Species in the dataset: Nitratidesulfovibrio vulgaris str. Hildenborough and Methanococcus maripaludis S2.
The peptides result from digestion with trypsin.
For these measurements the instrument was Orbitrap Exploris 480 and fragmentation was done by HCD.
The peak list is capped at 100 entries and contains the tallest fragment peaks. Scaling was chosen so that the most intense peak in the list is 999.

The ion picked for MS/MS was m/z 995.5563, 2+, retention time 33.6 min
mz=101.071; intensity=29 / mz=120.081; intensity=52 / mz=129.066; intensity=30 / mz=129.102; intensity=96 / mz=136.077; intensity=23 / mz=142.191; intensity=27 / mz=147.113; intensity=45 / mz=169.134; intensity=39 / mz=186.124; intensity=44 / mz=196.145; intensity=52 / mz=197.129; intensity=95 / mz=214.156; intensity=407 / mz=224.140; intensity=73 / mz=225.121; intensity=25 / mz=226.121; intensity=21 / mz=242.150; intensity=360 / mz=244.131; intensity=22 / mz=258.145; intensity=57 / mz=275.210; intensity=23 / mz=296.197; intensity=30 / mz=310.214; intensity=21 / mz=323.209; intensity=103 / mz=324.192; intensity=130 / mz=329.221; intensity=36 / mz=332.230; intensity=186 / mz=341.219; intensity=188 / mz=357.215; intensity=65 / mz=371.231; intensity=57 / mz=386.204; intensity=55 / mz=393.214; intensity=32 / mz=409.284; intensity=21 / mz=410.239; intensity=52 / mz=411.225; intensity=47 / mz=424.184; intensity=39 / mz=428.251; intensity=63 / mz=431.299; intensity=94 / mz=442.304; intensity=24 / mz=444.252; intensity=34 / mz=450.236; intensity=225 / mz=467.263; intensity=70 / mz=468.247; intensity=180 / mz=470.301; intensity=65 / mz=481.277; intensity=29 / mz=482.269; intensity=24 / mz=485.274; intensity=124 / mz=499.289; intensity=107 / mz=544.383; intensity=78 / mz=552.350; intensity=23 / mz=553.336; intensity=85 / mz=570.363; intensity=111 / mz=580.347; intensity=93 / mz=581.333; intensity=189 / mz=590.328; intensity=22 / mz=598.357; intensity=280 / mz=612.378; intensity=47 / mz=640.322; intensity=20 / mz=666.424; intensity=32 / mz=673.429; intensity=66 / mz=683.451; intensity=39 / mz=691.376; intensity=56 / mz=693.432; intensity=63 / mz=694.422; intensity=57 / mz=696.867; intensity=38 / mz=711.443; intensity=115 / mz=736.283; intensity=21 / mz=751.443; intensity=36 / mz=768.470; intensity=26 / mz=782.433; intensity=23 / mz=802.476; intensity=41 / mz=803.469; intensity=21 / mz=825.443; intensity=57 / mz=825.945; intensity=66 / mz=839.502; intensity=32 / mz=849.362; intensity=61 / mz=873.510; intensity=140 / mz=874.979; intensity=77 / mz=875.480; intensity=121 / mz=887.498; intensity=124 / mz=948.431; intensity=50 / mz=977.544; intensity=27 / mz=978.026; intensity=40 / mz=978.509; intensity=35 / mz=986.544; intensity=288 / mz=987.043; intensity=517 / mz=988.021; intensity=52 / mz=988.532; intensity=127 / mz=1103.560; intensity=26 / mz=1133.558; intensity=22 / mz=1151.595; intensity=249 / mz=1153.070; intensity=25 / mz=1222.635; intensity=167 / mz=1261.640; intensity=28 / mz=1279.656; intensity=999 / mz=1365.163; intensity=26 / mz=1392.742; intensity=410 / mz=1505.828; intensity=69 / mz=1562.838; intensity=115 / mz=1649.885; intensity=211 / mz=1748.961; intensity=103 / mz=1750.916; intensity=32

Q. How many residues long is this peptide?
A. 19 residues in total.

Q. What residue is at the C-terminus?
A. The residue is lysine (K).

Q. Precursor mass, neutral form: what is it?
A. Using (m/z − 1.00728) × 2, the mass is 1989.098 Da.

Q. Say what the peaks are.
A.
m/z 147.113: y1 +K
m/z 275.210: y2 +K
m/z 332.230: y3 +G
m/z 431.299: y4 +V
m/z 544.383: y5 +L
m/z 673.429: y6 +E
m/z 802.476: y7 +E
m/z 873.510: y8 +A
m/z 988.532: y9 +D
m/z 1151.595: y10 +Y
m/z 1222.635: y11 +A
m/z 1279.656: y12 +G
m/z 1392.742: y13 +I
m/z 696.867: y13²⁺
m/z 1505.828: y14 +L
m/z 1562.838: y15 +G
m/z 1649.885: y16 +S
m/z 825.443: y16²⁺
m/z 1748.961: y17 +V
m/z 874.979: y17²⁺
m/z 242.150: b2 +QI
m/z 341.219: b3 +V
m/z 428.251: b4 +S
m/z 485.274: b5 +G
m/z 598.357: b6 +L
m/z 711.443: b7 +I
m/z 768.470: b8 +G
m/z 839.502: b9 +A
m/z 129.102: y1-H2O
m/z 1261.640: y12-H2O
m/z 224.140: b2-H2O
m/z 225.121: b2-NH3
m/z 323.209: b3-H2O
m/z 324.192: b3-NH3
m/z 410.239: b4-H2O
m/z 411.225: b4-NH3
m/z 467.263: b5-H2O
m/z 468.247: b5-NH3
m/z 580.347: b6-H2O
m/z 581.333: b6-NH3
m/z 693.432: b7-H2O
m/z 694.422: b7-NH3
m/z 751.443: b8-NH3
m/z 101.071: a1
m/z 214.156: a2
m/z 570.363: a6
m/z 683.451: a7
m/z 986.544: p-H2O²⁺
m/z 987.043: p-NH3²⁺
m/z 129.066: internal GA
m/z 186.124: internal GK
m/z 226.121: internal VSG-H2O
m/z 244.131: internal VSG
m/z 258.145: internal SGL
m/z 357.215: internal IVSG
m/z 371.231: internal SGLI
m/z 136.077: imm. Y
m/z 825.945: y16²⁺ 13C
m/z 875.480: y17²⁺ 13C

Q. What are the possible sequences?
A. QIVSGLIGAYDAEELVGKK [near certain, 99%]